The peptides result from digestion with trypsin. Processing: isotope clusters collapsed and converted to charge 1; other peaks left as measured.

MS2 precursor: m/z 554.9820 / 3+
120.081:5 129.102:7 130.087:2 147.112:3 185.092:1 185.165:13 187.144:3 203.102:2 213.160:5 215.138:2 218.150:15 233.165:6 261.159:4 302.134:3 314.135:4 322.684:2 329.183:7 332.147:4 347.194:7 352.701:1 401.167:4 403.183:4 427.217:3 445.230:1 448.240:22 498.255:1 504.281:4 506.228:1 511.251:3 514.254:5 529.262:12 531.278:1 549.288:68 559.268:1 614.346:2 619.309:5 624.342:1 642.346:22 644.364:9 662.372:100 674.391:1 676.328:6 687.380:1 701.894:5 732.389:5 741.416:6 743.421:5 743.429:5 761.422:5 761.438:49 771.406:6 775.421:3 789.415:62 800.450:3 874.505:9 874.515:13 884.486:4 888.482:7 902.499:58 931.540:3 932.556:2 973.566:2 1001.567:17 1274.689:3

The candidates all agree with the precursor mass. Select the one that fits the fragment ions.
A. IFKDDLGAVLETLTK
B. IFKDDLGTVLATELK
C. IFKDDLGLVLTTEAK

Selected: C, IFKDDLGLVLTTEAK.

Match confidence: 0.99
Peaks accounted for: y6+ = 662.372 | y5+ = 549.288 | b7+ = 789.415 | b8+ = 902.499 | y7+ = 761.438 | y4+ = 448.240 | b9+ = 1001.567 | y2+ = 218.150 | internal-LV-CO = 185.165 | y8+ = 874.515 | y6-H2O+ = 644.364 | a8+ = 874.505 | y3+ = 347.194 | y1-H2O+ = 129.102 | y3-H2O+ = 329.183 | b7-H2O+ = 771.406 | a2+ = 233.165 | b5+ = 619.309 | F immonium = 120.081 | internal-LV = 213.160 | a7+ = 761.422 | y7-H2O+ = 743.429 | y13++ = 701.894 | b6+ = 732.389 | b8-H2O+ = 884.486 | internal-DDLG = 401.167 | internal-TTE-H2O = 314.135 | b2+ = 261.159 | internal-TTE = 332.147 | b4+ = 504.281 | internal-TTEA = 403.183 | y9+ = 931.540 | internal-LT-CO = 187.144 | y12+ = 1274.689 | y1+ = 147.112 | y14++ = 775.421 | internal-TEA = 302.134 | y6-H2O++ = 322.684 | internal-LT = 215.138 | y1-NH3+ = 130.087 | a9+ = 973.566 | internal-TT = 203.102 | internal-TT-H2O = 185.092 | internal-FKDD = 506.228 | y5-H2O+ = 531.278 | internal-LTTE = 445.230